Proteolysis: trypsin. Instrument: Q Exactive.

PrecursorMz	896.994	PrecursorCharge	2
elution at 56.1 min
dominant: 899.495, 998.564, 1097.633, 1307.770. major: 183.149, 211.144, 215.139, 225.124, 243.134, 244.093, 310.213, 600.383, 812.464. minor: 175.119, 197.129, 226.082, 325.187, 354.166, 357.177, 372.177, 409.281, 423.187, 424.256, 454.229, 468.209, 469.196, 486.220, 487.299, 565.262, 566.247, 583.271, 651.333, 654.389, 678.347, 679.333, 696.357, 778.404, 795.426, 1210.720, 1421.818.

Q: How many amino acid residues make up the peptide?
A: Residue count: 17.

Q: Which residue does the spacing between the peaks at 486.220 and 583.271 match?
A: Taking the difference yields 97.051, in agreement with proline (P), residue mass 97.053.

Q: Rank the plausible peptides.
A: ELENPIVVSPDIGGVVR - 99%

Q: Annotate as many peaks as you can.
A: 175.12 -> y1 | 183.15 -> internal-PI-CO | 211.14 -> internal-PI | 215.14 -> a2 | 225.12 -> b2-H2O | 226.08 -> internal-EN-H2O | 243.13 -> b2 | 244.09 -> internal-EN | 310.21 -> internal-PIV | 325.19 -> internal-NPI | 354.17 -> b3-H2O | 357.18 -> internal-LEN | 372.18 -> b3 | 409.28 -> internal-PIVV | 424.26 -> internal-NPIV | 454.23 -> internal-LENP | 468.21 -> b4-H2O | 469.20 -> b4-NH3 | 486.22 -> b4 | 487.30 -> y5 | 565.26 -> b5-H2O | 566.25 -> b5-NH3 | 583.27 -> b5 | 600.38 -> y6 | 654.39 -> y13^2 | 678.35 -> b6-H2O | 679.33 -> b6-NH3 | 696.36 -> b6 | 778.40 -> b7-NH3 | 795.43 -> b7 | 812.46 -> y8 | 899.50 -> y9 | 998.56 -> y10 | 1097.63 -> y11 | 1210.72 -> y12 | 1307.77 -> y13 | 1421.82 -> y14